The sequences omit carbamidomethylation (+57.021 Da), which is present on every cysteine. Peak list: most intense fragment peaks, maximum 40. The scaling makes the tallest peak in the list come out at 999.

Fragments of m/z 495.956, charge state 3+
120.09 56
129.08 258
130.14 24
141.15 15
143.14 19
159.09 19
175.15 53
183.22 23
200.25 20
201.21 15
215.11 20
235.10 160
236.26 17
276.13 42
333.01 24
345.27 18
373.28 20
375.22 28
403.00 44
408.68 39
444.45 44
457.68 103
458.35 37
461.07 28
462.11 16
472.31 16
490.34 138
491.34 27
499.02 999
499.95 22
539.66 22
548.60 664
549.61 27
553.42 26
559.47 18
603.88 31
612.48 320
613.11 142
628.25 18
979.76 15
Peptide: DFKVPAIRDLVGR
Confidence in the match: 0.99
Runners-up: n/a
Modified residues: none; Calculated monoisotopic mass: 1484.8463 Da; Observed mass: 1484.846 Da
Peak annotations:
ion	m/z
y1+	175.15
y4+	444.45
y9++	499.02
y9+++	333.01
y10++	548.60
y11++	612.48
y12+++	457.68
b3-H2O+	373.28
a2+	235.10
immonium F	120.09

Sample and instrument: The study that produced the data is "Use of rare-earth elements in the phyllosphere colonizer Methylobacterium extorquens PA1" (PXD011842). Sample from Methylorubrum extorquens PA1. Recorded for this sample: strain: PA1; material: bacterial cells. Digest: trypsin. Measured on Orbitrap Fusion (HCD). Low-resolution MS/MS; allow 0.5 m/z on fragment masses.